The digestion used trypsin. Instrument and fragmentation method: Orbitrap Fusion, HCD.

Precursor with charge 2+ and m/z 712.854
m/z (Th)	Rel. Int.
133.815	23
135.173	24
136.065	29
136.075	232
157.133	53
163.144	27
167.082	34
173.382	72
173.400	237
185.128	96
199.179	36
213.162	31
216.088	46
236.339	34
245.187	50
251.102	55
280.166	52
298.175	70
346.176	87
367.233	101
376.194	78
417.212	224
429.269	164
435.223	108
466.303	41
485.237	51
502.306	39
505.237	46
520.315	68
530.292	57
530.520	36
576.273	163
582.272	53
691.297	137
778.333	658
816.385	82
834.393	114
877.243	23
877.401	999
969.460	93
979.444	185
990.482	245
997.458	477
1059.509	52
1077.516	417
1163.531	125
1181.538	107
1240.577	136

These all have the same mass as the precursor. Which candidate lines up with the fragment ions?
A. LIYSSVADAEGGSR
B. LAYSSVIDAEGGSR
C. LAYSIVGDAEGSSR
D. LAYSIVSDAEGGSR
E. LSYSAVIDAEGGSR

D - LAYSIVSDAEGGSR. b and y ion matches: 4 for A, 9 for B, 7 for C, 11 for D and 4 for E.

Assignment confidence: 99%
Annotation: 136.08 (Imm-Y) | 157.13 (a2) | 185.13 (b2) | 251.10 (int. YS) | 376.19 (y4) | 417.21 (b4-H2O) | 435.22 (b4) | 505.24 (y5) | 530.29 (b5-H2O) | 576.27 (y6) | 691.30 (y7) | 778.33 (y8) | 877.40 (y9) | 990.48 (y10) | 1059.51 (y11-H2O) | 1077.52 (y11) | 1240.58 (y12)